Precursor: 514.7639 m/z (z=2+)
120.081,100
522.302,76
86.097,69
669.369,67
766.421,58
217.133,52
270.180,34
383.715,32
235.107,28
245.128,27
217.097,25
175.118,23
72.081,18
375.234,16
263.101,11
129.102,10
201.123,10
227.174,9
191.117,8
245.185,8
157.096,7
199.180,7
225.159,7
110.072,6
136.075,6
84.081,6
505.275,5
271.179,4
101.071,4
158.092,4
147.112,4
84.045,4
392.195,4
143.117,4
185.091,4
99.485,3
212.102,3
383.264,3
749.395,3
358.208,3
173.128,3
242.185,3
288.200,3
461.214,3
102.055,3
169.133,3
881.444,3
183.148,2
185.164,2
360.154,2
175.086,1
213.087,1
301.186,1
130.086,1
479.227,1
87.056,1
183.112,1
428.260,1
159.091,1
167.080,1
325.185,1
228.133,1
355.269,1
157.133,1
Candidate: FDPFFSIR - 99%
Theoretical neutral mass: 1027.5127 Da | Precursor mass error: +0.5 ppm | Share of listed intensity explained: 74% | Bonds covered: 7 of 7 | Protein match: 5'-nucleotidase (PTTT1_LOCUS2427, A0A8J9RZA4) | Position in protein: 59-66 | Observed mass: 1027.513 Da
Identified fragments:
120.081,100 = imm(F)
522.302,76 = y4
86.097,69 = imm(L/I)
669.369,67 = y5
766.421,58 = y6
217.133,52 = internal-PF-CO
270.180,34 = ?
383.715,32 = y6++
235.107,28 = a2
245.128,27 = internal-PF
217.097,25 = ?
175.118,23 = y1
72.081,18 = ?
375.234,16 = y3
263.101,11 = b2
129.102,10 = ?
201.123,10 = internal-SI
227.174,9 = ?
191.117,8 = ?
245.185,8 = ?
157.096,7 = ?
199.180,7 = ?
225.159,7 = ?
110.072,6 = ?
136.075,6 = ?
84.081,6 = ?
505.275,5 = y4-NH3
271.179,4 = ?
101.071,4 = ?
158.092,4 = y1-NH3
147.112,4 = ?
84.045,4 = ?
392.195,4 = internal-PFF
143.117,4 = ?
185.091,4 = internal-DP-CO
99.485,3 = ?
212.102,3 = ?
383.264,3 = ?
749.395,3 = y6-NH3
358.208,3 = y3-NH3
173.128,3 = internal-SI-CO
242.185,3 = ?
288.200,3 = y2
461.214,3 = ?
102.055,3 = ?
169.133,3 = ?
881.444,3 = y7
183.148,2 = ?
185.164,2 = ?
360.154,2 = b3
175.086,1 = ?
213.087,1 = internal-DP
301.186,1 = ?
130.086,1 = ?
479.227,1 = internal-PFFS
87.056,1 = ?
183.112,1 = internal-SI-H2O
428.260,1 = ?
159.091,1 = ?
167.080,1 = ?
325.185,1 = ?
228.133,1 = ?
355.269,1 = ?
157.133,1 = ?

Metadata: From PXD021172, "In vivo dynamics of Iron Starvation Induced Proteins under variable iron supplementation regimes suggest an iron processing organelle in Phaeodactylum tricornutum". The analysed material came from Phaeodactylum tricornutum. Proteolysis: trypsin. The spectra were recorded on Q Exactive Plus.